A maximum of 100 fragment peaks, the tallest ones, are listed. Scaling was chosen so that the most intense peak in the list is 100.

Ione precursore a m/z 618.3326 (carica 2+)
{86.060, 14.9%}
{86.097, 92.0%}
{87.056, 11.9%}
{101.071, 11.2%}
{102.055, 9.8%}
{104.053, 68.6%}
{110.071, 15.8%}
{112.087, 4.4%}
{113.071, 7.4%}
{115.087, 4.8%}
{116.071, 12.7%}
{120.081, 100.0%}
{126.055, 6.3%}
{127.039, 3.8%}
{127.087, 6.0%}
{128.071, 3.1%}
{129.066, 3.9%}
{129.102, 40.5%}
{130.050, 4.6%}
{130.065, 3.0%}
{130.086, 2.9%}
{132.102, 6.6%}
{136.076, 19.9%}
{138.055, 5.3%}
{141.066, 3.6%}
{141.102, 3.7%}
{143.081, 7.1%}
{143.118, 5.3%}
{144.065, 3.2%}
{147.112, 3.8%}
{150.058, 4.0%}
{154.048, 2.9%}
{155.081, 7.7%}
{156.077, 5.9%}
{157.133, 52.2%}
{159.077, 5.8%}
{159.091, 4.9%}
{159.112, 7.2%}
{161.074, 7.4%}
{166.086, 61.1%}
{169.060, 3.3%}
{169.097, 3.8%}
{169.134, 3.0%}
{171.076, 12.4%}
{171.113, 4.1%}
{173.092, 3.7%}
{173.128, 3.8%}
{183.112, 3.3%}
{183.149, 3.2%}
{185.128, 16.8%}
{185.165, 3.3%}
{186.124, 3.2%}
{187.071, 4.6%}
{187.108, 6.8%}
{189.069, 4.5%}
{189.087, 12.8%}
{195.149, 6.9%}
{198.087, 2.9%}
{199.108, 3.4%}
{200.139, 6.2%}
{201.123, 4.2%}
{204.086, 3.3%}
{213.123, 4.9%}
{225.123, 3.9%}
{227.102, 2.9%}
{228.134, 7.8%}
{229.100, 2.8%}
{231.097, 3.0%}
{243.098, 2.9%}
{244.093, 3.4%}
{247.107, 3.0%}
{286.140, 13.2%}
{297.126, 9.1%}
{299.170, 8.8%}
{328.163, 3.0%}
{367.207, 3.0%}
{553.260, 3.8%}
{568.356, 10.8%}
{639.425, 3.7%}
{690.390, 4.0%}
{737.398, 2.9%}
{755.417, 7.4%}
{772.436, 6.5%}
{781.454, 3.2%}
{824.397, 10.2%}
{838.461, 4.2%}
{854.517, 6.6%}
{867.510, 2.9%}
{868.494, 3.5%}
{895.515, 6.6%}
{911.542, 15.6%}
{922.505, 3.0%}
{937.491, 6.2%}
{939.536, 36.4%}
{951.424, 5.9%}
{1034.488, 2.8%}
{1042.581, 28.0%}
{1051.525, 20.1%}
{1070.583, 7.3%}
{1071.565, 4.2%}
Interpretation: ALNIRVGGTGMF
Match probability: 99%
Molecular formula: C54H90N16O15S | Calculated mass: 1234.6492 Da | Bonds covered: 5 of 11 | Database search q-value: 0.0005 | Precursor neutral mass: 1234.651 Da | Order taken from the database: A1-L2, I4-R5, V6-G10
Explained peaks: 166.086 is y1, 297.126 is y2, 937.491 is y9, 1051.525 is y10, 185.128 is b2, 299.170 is b3, 568.356 is b5, 939.536 is b10, 1070.583 is b11, 922.505 is b10-NH3, 157.133 is a2, 911.542 is a10, 1042.581 is a11, 141.066 is int. GT-H2O, 159.077 is int. GT, 161.074 is int. GM-CO, 189.069 is int. GM, 200.139 is int. LN-CO, 228.134 is int. LN, 86.097 is immonium L/I, 87.056 is immonium N, 104.053 is immonium M, 112.087 is immonium R-NH3, 120.081 is immonium F

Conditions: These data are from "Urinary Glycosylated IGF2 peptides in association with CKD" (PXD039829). Sample from Homo sapiens. The sample: material: urine; method: CE-MS/MS, Orbitrap Velos, positive mode, HCD. Protease: none.